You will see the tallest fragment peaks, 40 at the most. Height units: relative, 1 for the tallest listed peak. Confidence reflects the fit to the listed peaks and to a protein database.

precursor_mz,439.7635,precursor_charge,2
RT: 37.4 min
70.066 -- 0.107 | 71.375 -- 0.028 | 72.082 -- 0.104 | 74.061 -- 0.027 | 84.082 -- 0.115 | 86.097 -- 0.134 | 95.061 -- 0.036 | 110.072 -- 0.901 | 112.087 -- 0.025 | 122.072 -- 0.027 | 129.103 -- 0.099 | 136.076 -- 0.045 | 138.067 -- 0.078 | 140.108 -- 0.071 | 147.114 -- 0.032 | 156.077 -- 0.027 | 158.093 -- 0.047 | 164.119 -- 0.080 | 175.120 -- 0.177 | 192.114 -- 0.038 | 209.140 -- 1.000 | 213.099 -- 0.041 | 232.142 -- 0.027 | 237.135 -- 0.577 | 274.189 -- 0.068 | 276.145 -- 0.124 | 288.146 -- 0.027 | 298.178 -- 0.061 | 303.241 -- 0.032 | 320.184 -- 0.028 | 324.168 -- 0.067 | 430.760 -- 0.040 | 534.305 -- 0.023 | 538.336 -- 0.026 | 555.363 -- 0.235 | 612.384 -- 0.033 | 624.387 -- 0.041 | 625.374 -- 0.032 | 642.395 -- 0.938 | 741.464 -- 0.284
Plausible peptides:
#1 HVSPLIGR, probability 99%
Chemical formula: C39H67N13O10; Monoisotopic mass: 877.5134 Da; Error: -1.1 ppm; Bonds covered: 6 of 7; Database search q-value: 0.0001; Source protein: Sideroflexin-1 (SFXN1, Q9H9B4); Protein positions: 171-178; Species: Homo sapiens; Neutral mass: 877.512 Da
Fragment annotation: immonium P = 70.066 | immonium V = 72.082 | immonium L/I = 86.097 | immonium H = 110.072 | immonium R-NH3 = 112.087 | y1-NH3 = 158.093 | y1 = 175.120 | a2 = 209.140 | y2 = 232.142 | b2 = 237.135 | internal SPL = 298.178 | b3 = 324.168 | prec-H2O²⁺ = 430.760 | b5 = 534.305 | y5-NH3 = 538.336 | y5 = 555.363 | y6-H2O = 624.387 | y6-NH3 = 625.374 | y6 = 642.395 | y7 = 741.464

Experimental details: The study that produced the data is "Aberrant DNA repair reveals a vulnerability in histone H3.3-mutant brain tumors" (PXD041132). The sample was obtained from Homo sapiens. Conditions of this sample: strain: U2OS; material: cells (histone gel bands from total extract). Enzymatic digestion was performed using trypsin. The spectra come from Q Exactive HF, and fragmentation was by HCD.